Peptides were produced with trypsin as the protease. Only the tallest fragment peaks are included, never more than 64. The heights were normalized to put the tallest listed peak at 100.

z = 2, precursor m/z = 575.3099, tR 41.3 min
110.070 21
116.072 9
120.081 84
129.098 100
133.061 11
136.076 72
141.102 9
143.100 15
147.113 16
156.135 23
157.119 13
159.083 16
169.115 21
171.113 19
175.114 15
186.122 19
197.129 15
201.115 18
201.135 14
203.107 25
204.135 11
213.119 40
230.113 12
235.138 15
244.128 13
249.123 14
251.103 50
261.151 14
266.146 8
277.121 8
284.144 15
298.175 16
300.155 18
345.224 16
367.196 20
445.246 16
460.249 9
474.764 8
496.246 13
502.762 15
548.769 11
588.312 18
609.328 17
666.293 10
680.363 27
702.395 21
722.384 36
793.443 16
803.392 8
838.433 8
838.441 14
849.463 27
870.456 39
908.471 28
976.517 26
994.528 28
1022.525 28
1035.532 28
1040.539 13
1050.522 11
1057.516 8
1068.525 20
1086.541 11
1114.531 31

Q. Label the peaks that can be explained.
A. {"y1": 147.113, "y2": 204.135, "y3": 367.196, "y4": 496.246, "y5": 609.328, "y6": 680.363, "y7": 793.443, "y8": 908.471, "y2-18": 186.122, "y9-17^2+": 502.762, "immonium Y": 136.076}

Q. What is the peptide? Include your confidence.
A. {"GALDLAIEYGK": "99%"}

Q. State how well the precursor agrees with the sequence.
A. That is an error of -2.2 ppm, since the calculated m/z is 575.3111.

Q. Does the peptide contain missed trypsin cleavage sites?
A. No.

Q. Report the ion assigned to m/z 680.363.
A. The signal at m/z 680.363 corresponds to y6, namely the last 6 residues (AIEYGK), charge 1+.

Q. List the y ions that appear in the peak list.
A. y1, y2, y3, y4, y5, y6, y7 and y8.